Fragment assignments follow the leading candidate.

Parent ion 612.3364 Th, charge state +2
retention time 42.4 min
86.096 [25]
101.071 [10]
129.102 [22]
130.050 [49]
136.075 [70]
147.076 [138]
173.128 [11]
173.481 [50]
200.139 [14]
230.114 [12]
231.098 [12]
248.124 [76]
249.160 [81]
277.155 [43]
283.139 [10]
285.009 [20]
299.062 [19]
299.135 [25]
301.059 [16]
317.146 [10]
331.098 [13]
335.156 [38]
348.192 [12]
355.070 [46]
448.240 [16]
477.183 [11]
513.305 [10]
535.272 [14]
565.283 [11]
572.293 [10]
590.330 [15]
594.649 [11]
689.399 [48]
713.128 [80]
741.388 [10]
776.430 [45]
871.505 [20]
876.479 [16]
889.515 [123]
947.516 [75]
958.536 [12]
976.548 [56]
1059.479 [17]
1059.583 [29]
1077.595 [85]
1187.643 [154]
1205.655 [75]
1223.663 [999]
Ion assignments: {"y1": 147.076, "y2": 248.124, "y3": 335.156, "y4": 448.240, "y5": 535.272, "y8": 876.479, "y9": 947.516, "b2": 277.155, "b3": 348.192, "b5": 590.330, "b6": 689.399, "b7": 776.430, "b8": 889.515, "b9": 976.548, "b10": 1077.595, "y1-NH3": 130.050, "y2-H2O": 230.114, "y2-NH3": 231.098, "y3-H2O": 317.146, "b8-H2O": 871.505, "b9-H2O": 958.536, "b10-H2O": 1059.583, "a2": 249.160, "parent": 1223.663, "internal-AK": 200.139, "immonium L/I": 86.096, "immonium Q": 101.071, "immonium Y": 136.075}
Proposed peptide: YLAKNVSLSTQ, probability 99%
Monoisotopic mass: 1222.6558 Da
Share of listed intensity explained: 78%
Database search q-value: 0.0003
Protein match: Paired box protein Pax-7 (PAX7, P23759)
Position in protein: 472-482
Protein's organism: Homo sapiens
Observed mass: 1222.658 Da
Residues the ladder does not order: Y1-L2, K4-N5

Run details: The biological source of the sample is Homo sapiens. Experimental condition: run type: fraction series; strain: SK-N-MC expressing HLA-A*02:01; material: cells; health: Ewing sarcoma; treatment: untreated; extract: HLA class I peptides (bb7.2 immunoprecipitation); fraction: 3. The peptides were not produced by a protease digestion step. Note that the instrument was Orbitrap Fusion.